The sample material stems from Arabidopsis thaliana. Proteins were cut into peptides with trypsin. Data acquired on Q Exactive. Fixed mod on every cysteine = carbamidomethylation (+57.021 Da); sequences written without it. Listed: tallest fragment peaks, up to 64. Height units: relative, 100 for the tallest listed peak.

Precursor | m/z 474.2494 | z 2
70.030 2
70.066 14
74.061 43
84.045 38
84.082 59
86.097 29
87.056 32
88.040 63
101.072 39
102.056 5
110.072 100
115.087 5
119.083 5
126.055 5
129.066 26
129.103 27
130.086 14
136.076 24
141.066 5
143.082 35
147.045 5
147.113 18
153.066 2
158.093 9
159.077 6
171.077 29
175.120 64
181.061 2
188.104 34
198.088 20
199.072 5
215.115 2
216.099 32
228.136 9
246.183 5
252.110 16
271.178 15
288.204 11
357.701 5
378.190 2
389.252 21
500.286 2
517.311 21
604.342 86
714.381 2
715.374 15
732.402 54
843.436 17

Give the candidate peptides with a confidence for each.
#1 NTQSQTIR (confident, 99%)

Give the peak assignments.
604.342 = y5 | 175.120 = y1 | 732.402 = y6 | 74.061 = immonium T | 101.072 = immonium Q | 84.045 = immonium Q-NH3 | 188.104 = a2 | 216.099 = b2 | 87.056 = a1 | 86.097 = immonium L/I | 389.252 = y3 | 517.311 = y4 | 198.088 = b2-H2O | 715.374 = y6-NH3 | 271.178 = y2-NH3 | 288.204 = y2 | 158.093 = y1-NH3 | 199.072 = b2-NH3 | 357.701 = y6-H2O 2+ | 500.286 = y4-NH3

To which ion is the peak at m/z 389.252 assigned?
mz=389.252; ion=y3; description=the last 3 residues (TIR), charge 1+

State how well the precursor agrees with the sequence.
The calculated value is m/z 474.2489, and the resulting error is +1.1 ppm.

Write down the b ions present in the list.
b2.